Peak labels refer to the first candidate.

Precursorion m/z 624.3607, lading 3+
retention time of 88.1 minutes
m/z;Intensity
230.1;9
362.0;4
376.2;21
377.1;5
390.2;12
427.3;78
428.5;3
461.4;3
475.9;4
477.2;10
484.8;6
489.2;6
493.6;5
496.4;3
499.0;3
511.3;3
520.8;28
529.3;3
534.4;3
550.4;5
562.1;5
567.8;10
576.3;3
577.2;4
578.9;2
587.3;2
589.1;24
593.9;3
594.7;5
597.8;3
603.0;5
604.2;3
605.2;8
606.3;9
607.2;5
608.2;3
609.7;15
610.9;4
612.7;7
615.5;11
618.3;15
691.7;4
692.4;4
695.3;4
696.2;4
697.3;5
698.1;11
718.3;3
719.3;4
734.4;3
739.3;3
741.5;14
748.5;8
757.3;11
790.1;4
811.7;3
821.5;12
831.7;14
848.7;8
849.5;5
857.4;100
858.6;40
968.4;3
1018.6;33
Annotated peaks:
m/z 376.2: y1
m/z 377.1: y1+i
m/z 390.2: b1
m/z 477.2: y2
m/z 484.8: y6(2+)
m/z 489.2: b2
m/z 520.8: b7(2+)
m/z 576.3: b3
m/z 587.3: y3-H2O
m/z 597.8: y8(2+)
m/z 605.2: y3
m/z 618.3: p-H2O(3+)
m/z 698.1: b10(2+)
m/z 741.5: y11(2+)
m/z 748.5: b11(2+)
m/z 831.7: y5
m/z 968.4: y6
Interpretation: (tmt)-C(cam)VSTLLDLIQTK(tmt) with a sodium ion in place of a proton (+21.982 Da) (unlocalised)
Confidence: good
Alternatives: -
Observed mass: 1870.060 Da

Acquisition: The sample is from Homo sapiens. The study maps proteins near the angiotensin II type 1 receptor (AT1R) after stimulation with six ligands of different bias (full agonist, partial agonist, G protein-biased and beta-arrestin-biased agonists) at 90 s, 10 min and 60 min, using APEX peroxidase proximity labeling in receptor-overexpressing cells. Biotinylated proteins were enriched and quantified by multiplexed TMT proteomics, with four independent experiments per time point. Conditions of this sample: material: cells (streptavidin-enriched proximity-labeled proteins); genotype: doxycycline-inducible AT1R-APEX overexpression; extract: biotin-streptavidin enrichment; method: TMT multiplexed labeling, Orbitrap. Cleaved with trypsin. These are CID spectra. Fragment masses are of low resolution, good to about 0.5 m/z.